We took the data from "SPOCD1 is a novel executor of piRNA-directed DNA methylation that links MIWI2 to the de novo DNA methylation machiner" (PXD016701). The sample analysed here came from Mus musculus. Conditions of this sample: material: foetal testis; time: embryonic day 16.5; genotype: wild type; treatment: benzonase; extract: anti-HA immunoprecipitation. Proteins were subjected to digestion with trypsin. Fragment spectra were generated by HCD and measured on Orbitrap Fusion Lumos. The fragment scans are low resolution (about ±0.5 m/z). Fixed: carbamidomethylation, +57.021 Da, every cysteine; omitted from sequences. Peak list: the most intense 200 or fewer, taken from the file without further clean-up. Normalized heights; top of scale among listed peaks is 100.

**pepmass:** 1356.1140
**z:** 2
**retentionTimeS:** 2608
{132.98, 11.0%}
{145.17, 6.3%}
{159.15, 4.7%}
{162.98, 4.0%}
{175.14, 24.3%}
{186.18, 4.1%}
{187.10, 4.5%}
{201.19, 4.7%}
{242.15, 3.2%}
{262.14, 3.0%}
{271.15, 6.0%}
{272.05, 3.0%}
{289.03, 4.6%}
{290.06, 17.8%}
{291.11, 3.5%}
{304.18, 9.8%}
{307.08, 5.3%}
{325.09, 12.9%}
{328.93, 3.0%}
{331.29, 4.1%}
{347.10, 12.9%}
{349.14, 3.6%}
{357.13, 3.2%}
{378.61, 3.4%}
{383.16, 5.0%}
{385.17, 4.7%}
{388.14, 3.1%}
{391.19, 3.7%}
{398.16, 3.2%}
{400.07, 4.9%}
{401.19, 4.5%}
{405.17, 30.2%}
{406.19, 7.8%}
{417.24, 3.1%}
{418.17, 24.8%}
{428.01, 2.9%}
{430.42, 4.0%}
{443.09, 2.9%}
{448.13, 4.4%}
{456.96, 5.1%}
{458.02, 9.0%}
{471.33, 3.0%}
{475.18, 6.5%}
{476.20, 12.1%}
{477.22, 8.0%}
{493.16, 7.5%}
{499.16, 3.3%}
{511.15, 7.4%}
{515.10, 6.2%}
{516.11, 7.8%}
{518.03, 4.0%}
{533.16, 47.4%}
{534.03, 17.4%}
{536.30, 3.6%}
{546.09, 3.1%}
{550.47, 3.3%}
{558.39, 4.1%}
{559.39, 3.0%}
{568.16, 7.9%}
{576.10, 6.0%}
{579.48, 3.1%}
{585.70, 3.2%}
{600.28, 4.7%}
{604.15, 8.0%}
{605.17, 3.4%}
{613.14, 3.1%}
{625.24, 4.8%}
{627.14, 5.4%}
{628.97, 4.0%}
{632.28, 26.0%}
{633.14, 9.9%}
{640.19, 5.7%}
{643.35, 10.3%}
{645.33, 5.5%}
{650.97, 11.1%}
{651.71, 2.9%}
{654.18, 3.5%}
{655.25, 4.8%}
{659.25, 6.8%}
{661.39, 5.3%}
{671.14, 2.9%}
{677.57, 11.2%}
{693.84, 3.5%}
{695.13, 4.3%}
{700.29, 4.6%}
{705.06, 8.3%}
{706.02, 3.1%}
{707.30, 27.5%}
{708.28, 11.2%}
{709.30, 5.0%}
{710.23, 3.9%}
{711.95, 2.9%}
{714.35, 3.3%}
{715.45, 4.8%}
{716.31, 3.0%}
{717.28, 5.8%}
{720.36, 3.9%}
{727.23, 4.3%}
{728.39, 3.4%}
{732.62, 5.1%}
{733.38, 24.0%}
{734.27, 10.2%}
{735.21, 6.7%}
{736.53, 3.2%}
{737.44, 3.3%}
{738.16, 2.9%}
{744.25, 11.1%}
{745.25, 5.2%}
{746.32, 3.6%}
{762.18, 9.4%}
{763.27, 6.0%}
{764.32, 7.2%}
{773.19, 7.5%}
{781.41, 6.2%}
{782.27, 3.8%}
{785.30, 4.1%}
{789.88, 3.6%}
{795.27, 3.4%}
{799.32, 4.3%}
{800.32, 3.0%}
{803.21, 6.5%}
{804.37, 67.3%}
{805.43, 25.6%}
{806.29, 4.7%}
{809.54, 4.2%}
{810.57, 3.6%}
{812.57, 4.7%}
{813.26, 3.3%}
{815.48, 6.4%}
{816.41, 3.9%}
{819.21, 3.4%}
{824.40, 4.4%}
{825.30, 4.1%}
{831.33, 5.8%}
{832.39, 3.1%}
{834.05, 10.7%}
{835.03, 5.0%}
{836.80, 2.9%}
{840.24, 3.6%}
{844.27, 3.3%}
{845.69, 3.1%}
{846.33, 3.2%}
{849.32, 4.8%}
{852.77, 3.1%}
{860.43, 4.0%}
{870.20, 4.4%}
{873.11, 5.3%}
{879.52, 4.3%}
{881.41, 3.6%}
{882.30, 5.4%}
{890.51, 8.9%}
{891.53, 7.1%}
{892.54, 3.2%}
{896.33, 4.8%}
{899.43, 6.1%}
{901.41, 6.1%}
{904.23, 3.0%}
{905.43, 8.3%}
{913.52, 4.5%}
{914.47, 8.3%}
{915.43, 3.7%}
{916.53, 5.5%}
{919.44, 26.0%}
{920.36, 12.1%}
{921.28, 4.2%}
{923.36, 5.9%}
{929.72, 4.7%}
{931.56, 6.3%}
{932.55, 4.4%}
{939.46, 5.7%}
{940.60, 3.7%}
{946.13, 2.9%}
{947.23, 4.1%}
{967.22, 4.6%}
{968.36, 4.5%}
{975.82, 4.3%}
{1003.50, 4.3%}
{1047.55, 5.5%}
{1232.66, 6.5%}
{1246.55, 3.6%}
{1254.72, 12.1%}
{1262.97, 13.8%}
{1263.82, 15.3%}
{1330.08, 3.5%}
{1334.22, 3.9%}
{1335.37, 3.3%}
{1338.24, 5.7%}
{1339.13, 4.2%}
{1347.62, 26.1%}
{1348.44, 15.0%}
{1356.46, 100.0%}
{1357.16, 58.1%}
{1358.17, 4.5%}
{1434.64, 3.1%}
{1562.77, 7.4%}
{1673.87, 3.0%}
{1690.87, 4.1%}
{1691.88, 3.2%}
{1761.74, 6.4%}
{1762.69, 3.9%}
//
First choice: SVCEQGTSTAEQNSGKQDATVQTER, very high, 99%
Modified residues: only the fixed ones
Chemical formula: C105H175N35O47S
Precursor error: +1.3 ppm
Matched intensity: 31%
Precursor neutral mass: 2710.213 Da
Order taken from the database: S1-V2, G6-T7, A10-E11, N13-S14, G15-K16
Fragment ions: 159.15 a2, 175.14 y1, 187.10 b2, 304.18 y2, 347.10 b3, 388.14 y3-NH3, 405.17 y3, 406.19 y3 13C, 448.13 a4, 476.20 b4, 533.16 y4, 534.03 y4 13C, 604.15 b5, 605.17 b5 13C, 632.28 y5, 633.14 y5 13C, 717.28 y13 2+, 733.38 y6, 744.25 b7-H2O, 762.18 b7, 781.41 y14 2+, 804.37 y7, 805.43 y7 13C, 831.33 b8-H2O, 849.32 b8, 901.41 y8-H2O, 919.44 y8, 920.36 y8 13C, 1047.55 y9, 1232.66 y11, 1262.97 y23 2+, 1761.74 y16, 1762.69 y16 13C